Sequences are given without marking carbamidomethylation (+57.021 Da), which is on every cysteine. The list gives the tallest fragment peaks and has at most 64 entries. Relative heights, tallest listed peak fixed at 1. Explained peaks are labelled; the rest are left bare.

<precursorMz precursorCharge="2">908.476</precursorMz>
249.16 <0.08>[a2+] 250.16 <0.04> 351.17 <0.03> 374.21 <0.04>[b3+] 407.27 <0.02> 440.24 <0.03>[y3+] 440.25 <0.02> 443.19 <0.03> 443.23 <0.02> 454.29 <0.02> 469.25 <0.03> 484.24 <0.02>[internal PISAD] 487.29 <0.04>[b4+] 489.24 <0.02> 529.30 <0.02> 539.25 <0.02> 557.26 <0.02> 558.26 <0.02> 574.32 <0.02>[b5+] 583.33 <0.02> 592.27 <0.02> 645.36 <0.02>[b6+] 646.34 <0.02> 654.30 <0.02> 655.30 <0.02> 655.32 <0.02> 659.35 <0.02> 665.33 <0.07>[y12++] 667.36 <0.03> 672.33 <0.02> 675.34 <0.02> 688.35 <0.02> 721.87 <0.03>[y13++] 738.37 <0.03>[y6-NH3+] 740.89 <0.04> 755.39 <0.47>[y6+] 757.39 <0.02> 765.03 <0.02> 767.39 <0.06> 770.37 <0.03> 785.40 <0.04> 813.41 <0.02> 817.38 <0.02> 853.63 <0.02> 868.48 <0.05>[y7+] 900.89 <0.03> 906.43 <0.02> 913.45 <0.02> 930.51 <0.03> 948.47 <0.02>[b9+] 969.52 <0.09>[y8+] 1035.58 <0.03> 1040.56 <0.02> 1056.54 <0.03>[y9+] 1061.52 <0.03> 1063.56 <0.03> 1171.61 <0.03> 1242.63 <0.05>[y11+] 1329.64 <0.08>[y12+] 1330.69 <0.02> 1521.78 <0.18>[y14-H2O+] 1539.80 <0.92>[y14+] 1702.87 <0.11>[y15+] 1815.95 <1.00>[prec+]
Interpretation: IYPISADSTLPFAQHR, 0.99
Molecular formula: C83H126N22O24; Matched intensity: 77%; Backbone bonds with an ion: 11 of 15; Precursor neutral mass: 1814.937 Da; Residues the ladder does not order: P11-A13, Q14-R16

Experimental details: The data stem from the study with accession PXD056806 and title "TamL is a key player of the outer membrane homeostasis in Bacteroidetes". The sample was obtained from Flavobacterium johnsoniae. Conditions of this sample: medium: CYE medium. The enzyme used for digestion was trypsin. Mass spectrometer: timsTOF Pro.